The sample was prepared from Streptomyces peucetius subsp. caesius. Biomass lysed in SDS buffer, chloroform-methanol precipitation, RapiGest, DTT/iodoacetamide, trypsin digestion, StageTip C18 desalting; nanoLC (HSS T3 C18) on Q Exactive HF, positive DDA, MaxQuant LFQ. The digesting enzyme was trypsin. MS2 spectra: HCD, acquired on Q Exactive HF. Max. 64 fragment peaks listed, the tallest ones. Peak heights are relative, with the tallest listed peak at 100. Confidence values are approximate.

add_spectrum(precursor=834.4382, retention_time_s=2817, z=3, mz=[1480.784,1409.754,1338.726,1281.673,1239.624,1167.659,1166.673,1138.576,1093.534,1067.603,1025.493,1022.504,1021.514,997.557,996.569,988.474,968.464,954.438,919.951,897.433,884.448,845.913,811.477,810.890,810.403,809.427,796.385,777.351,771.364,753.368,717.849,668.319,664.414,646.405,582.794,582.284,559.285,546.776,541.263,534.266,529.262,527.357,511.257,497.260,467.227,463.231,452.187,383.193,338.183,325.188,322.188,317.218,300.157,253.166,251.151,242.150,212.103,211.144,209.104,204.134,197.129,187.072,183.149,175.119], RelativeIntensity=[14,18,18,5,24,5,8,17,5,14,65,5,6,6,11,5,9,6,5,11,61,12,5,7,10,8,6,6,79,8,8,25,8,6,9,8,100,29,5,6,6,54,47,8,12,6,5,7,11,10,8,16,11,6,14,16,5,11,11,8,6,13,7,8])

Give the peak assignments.
204.134 y(2) +GK; 317.218 y(3) +L; 527.357 y(5) +PL; 664.414 y(6) +H; 811.477 y(7) +F; 996.569 y(9) +NA; 1067.603 y(10) +A; 1166.673 y(11) +V; 1338.726 y(13) +GD; 1409.754 y(14) +A; 1480.784 y(15) +A; 809.427 y(16)^2+ +H; 559.285 b(5); 771.364 b(7) +PD; 884.448 b(8) +I; 1021.514 b(9) +H; 511.257 b(9)^2+; 546.776 b(10)^2+ +A; 668.319 b(13)^2+ +AGD; 717.849 b(14)^2+ +V; 753.368 b(15)^2+ +A; 810.403 b(16)^2+ +N; 845.913 b(17)^2+ +A; 253.166 b(2)-NH3; 183.149 internal PL-CO; 209.104 internal HA; 211.144 internal PL; 251.151 internal IH; 322.188 internal IHA; 463.231 internal PDIH; 534.266 internal PDIHA

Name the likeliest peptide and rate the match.
LRSSDPDIHAAGDVANAFHPLLGK
ID confidence: confident

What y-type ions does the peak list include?
y2, y3, y5, y6, y7, y9, y10, y11, y13, y14, y15 and y16.

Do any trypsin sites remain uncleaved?
No cut occurred after R2, so the count is 1.